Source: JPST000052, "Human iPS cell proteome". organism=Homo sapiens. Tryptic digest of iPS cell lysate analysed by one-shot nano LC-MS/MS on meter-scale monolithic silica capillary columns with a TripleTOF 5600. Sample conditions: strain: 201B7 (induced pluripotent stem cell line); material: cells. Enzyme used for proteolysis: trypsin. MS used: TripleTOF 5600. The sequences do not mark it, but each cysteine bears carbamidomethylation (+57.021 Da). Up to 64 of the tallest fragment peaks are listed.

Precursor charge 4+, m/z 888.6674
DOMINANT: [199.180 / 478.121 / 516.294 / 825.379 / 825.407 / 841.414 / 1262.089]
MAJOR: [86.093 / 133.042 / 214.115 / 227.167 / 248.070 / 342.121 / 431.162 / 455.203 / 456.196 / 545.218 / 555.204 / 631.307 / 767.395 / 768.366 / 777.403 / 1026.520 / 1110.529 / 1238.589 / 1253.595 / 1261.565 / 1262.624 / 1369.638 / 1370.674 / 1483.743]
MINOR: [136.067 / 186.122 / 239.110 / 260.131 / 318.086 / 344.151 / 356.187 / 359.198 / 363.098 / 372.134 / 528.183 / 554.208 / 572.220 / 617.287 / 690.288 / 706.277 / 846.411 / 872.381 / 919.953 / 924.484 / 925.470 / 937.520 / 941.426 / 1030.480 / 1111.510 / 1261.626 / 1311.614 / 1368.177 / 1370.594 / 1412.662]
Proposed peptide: LLCSDDINVPDEETIFHALMQWVGHDVQNR [0.90]
Monoisotopic mass: 3550.6609 Da
Precursor error: -5.8 ppm
Protein's organism: Homo sapiens
Measured neutral mass: 3550.640 Da
Order not fixed by the main ion series: C3-I7, N8-V9, P10-E13, T14-H17, A18-L19, V27-R30
Identified fragments: a1 86.093; Imm-C(cam) 133.042; a2 199.180; b2 227.167; int(DDI) 344.151; a3 359.198; int(CSD) 363.098; int(CSDD) 478.121; y4 516.294; int(PDEET) 572.220; y5 631.307; y6 768.366; y13²⁺ 777.403; y7 825.407; y21³⁺ 841.414; y8 924.484; y17²⁺ 1026.520; b9 1030.480; y9 1110.529; y10 1238.589; y21²⁺ 1261.626; y23²⁺ 1368.177; y11 1369.638